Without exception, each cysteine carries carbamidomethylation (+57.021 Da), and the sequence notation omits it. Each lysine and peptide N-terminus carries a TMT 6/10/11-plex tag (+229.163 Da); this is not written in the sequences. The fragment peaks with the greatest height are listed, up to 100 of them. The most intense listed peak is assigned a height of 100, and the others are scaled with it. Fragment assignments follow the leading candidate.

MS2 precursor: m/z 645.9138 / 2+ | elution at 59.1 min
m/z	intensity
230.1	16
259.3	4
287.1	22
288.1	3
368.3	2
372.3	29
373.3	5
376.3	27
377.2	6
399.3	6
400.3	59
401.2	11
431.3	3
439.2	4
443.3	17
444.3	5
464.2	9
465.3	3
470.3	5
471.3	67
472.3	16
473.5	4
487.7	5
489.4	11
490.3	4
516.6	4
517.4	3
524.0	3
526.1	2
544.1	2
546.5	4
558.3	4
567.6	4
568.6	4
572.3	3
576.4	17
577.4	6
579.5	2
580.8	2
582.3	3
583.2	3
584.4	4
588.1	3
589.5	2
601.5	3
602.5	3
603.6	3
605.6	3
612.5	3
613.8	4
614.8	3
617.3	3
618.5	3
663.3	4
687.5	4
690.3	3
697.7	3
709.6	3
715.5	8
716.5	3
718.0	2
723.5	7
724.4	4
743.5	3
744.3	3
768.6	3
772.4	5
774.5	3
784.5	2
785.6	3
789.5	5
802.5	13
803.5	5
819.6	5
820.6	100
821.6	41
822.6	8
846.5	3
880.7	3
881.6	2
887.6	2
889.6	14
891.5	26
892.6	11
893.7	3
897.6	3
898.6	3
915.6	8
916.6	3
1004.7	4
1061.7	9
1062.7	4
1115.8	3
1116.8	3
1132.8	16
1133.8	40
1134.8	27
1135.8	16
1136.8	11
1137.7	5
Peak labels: y1 376.3; y2 489.4; y3 576.4; y4 723.5; y5 820.6; y6 891.5; y7 1004.7; b1 287.1; b2 400.3; b3 471.3; b5 715.5; b6 802.5; b7 915.6; b6-H2O 784.5; b7-H2O 897.6; a1 259.3; a2 372.3; a3 443.3; a5 687.5; a7 887.6; y1 13C 377.2; b2 13C 401.2; b3 13C 472.3; y2 13C 490.3; y3 13C 577.4; b5 13C 716.5; y5 13C 821.6; y6 13C 892.6; b7 13C 916.6
Suggested sequence: GLAPFSLK
Posterior probability: 0.99
PTMs: only the fixed ones
Calculated monoisotopic mass: 1289.8113 Da
Explained intensity: 59%
Bonds covered: 7 of 7
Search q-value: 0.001
Protein: Phospholipid-transporting ATPase (PECAL_5P22250, A0A8J2T0X8)
Residues: 808-815
Residues whose order the peaks leave open: none

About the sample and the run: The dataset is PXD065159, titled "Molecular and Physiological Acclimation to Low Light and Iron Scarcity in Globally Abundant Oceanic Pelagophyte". Derived from Pelagomonas calceolata. Recorded for this sample: strain: CCMP1756; material: cells; medium: Aquil synthetic seawater; mixed conditions: iron replete, deplete and resupply at high and low light, day and night, plus pooled reference; fraction: 3. Digestion was done with trypsin. Acquired on LTQ Orbitrap Velos with CID. Expect fragment mass errors of up to 0.5 m/z.